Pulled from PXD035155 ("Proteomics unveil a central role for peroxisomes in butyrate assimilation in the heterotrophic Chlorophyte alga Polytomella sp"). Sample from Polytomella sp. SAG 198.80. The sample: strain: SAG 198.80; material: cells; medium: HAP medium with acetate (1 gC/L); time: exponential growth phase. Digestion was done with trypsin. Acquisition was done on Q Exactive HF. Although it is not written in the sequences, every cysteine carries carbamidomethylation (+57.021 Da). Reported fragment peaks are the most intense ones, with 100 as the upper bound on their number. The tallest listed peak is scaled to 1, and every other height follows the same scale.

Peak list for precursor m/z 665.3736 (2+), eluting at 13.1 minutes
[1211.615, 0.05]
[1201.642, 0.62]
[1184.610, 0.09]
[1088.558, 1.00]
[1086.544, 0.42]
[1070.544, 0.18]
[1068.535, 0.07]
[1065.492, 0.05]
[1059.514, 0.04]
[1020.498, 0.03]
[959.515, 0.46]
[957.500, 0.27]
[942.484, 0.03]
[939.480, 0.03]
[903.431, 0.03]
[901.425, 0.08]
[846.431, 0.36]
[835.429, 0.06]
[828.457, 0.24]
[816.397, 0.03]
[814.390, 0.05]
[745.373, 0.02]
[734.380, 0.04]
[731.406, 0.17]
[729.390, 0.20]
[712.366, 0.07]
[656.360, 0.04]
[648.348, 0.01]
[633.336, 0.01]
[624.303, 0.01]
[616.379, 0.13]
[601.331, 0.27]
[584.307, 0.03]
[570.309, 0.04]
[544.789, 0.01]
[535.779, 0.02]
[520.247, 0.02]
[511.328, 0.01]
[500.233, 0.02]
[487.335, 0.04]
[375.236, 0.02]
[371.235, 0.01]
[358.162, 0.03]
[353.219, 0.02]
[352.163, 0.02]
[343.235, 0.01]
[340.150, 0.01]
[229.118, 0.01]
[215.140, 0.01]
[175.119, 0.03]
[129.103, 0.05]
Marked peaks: y1 175.12, y4 487.34, y5 616.38, y6 731.41, y7 846.43, y8 959.52, y9 1088.56, y9 2+ 544.79, y10 1201.64, y10 2+ 601.33, y8-NH3 942.48, y9-H2O 1070.54, y9-H2O 2+ 535.78, y10-NH3 1184.61, b3-H2O 353.22, a3 343.24, int ID 229.12, int EID-H2O 340.15, int EID 358.16
Shortlist:
* KLEIDDEAKLR, probability 0.99
PTMs: none
Chemical formula: C57H100N16O20
Mass error: +2.0 ppm
Bonds covered: 8 of 10
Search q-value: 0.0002
From protein: 40S ribosomal protein S6 (PPAR00522_LOCUS1364, A0A7S0UK36)
Likely co-fragmented peptide: AAVEEVQPETVR/2 at m/z 664.35, with y3 375.24, b5 500.23, y6 729.39, y7 828.46, y8 957.50, y9 1086.54